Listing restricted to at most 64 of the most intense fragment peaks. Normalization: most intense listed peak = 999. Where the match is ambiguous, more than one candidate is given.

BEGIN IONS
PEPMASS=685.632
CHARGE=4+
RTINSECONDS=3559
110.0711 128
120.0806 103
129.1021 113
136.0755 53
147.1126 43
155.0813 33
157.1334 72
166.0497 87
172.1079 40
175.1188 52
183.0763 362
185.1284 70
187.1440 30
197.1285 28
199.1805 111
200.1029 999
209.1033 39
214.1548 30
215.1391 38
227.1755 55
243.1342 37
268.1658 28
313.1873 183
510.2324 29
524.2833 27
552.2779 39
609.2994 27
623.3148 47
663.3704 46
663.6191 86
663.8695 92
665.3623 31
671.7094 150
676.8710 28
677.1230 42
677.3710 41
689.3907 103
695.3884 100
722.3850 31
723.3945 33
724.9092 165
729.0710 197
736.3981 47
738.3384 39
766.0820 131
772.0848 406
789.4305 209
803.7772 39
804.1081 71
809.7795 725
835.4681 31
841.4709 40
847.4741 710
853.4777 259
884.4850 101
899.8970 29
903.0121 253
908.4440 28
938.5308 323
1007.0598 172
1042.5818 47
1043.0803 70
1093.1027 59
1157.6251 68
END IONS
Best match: AQIIETAHAVKEAGATFLRGGAFKPR (high)
PTMs: none | Chemical formula: C123H199N37O34 | Backbone bonds with an ion: 13 of 25 | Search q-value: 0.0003 | Measured neutral mass: 2738.499 Da | Order not fixed by the main ion series: A1-Q2, G14-P25
Fragment assignments:
110.0711: H immonium
120.0806: F immonium
172.1079: a(2)
175.1188: y(1)
183.0763: b(2)-NH3
199.1805: internal-II-CO
200.1029: b(2)
209.1033: internal-AH
215.1391: internal-IE-CO
227.1755: internal-II
243.1342: internal-IE
313.1873: b(3)
671.7094: y(19)^3
689.3907: y(13)^2
695.3884: y(20)^3
724.9092: y(14)^2
729.0710: y(21)^3
772.0848: y(22)^3
789.4305: y(15)^2
809.7795: y(23)^3
847.4741: y(24)^3
853.4777: y(16)^2
903.0121: y(17)^2
938.5308: y(18)^2
1007.0598: y(19)^2
1042.5818: y(20)^2
1043.0803: y(20)^2 isotope
1093.1027: y(21)^2
1157.6251: y(22)^2

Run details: Digest: trypsin. Mass spectrometer Orbitrap Exploris 480, fragmentation HCD.